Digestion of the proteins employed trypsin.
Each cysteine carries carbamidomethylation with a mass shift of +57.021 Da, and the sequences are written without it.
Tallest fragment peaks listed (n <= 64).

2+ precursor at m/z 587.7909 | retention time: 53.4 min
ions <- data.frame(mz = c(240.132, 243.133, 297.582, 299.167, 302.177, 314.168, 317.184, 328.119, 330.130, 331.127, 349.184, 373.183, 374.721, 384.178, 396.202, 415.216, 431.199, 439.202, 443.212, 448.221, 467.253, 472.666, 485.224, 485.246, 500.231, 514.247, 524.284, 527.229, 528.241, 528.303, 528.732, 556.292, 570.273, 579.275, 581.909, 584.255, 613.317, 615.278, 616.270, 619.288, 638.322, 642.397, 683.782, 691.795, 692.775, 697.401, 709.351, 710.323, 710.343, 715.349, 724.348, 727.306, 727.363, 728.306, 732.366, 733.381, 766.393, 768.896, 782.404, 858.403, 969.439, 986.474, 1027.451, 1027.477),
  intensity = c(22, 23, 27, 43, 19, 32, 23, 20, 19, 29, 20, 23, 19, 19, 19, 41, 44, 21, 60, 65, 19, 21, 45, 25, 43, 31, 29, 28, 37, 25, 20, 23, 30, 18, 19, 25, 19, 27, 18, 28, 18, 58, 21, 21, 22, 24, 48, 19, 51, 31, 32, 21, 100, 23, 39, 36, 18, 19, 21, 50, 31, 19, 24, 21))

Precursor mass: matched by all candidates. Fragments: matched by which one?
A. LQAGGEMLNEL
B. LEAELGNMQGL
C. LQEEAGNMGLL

B, sequence LEAELGNMQGL. Matched b and y ions stand at 0 for A, 12 for B and 1 for C.

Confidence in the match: 0.99
Matched peaks: y3 = 317.18; y4 = 448.22; y6 = 619.29; y7 = 732.37; b2 = 243.13; b3 = 314.17; b4 = 443.21; b5 = 556.29; b6 = 613.32; b7 = 727.36; b8 = 858.40; b9 = 986.47; y4-NH3 = 431.20; y7-NH3 = 715.35; b7-H2O = 709.35; b7-NH3 = 710.34; b9-NH3 = 969.44; a4 = 415.22; a5 = 528.30; parent-NH3^2+ = 579.28; internal EAE = 330.13